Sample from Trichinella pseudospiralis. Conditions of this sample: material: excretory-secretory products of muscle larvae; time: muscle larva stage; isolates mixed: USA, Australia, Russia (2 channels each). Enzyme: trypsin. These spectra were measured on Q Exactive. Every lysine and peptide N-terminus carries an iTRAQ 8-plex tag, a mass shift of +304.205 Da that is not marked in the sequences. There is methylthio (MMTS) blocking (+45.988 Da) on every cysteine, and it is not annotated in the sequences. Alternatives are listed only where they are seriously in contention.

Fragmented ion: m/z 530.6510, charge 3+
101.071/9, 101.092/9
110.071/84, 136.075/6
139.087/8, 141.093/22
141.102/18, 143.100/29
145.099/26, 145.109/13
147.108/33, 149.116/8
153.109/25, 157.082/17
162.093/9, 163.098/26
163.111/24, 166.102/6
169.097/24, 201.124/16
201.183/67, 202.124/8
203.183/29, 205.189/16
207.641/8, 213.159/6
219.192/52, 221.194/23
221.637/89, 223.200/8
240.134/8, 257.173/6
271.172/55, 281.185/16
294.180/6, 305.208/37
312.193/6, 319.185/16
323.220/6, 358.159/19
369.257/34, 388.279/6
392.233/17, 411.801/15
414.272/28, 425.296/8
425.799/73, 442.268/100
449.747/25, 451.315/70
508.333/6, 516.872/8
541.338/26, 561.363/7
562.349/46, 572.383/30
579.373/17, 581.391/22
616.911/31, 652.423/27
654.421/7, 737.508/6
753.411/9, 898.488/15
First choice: HVLEDIQK (near certain)
Modified residues: only the fixed ones
Calculated monoisotopic mass: 1588.9398 Da
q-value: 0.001
Precursor neutral mass: 1588.931 Da
Residues whose order the peaks leave open: none
Identified fragments: b1 at 442.268 | b1^2+ at 221.637 | immonium H at 110.071 | y1 at 451.315 | b2^2+ at 271.172 | y2-17 at 562.349 | cleaved tag at 305.208 | a1 at 414.272 | b2 at 541.338 | b5^2+ at 449.747 | internal LED at 358.159 | y2 at 579.373 | b4^2+ at 392.233 | b5 at 898.488 | immonium Q at 101.071 | b3 at 654.421 | y2-18 at 561.363